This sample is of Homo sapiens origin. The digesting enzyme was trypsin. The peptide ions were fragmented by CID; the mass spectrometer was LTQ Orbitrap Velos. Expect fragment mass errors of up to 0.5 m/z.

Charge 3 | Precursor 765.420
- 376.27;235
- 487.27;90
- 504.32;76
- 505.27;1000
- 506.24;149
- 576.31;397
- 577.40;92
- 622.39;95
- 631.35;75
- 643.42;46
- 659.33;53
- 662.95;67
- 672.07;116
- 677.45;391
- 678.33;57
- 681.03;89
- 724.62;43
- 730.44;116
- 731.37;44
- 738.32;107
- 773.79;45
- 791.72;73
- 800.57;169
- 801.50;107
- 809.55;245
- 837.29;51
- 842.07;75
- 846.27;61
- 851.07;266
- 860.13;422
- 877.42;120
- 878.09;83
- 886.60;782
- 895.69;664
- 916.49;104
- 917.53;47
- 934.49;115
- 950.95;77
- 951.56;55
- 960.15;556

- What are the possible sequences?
  TLK[TMT6plex]GETTTEAVDAATAEK[TMT6plex] (confidence 0.99)

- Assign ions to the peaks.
  y1 (376.27); y2-H2O (487.27); y2 (505.27); y2 isotope (506.24); y3 (576.31); y3 isotope (577.40); b10-H2O²⁺ (622.39); b10²⁺ (631.35); b11-H2O²⁺ (672.07); y4 (677.45); y4 isotope (678.33); b11²⁺ (681.03); y5-H2O or a5 (730.44); b12²⁺ (738.32); b13²⁺ (773.79); b14-H2O²⁺ (800.57); b14²⁺ (809.55); b15-H2O²⁺ (851.07); b15²⁺ (860.13); b16-H2O²⁺ (886.60); b16²⁺ (895.69); y7-H2O (916.49); y7 (934.49); b17-H2O²⁺ (950.95); b17²⁺ (960.15)

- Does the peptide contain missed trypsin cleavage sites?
  The enzyme failed to cut after K3, giving a count of 1.

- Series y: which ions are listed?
  y1, y2, y3, y4 and y7.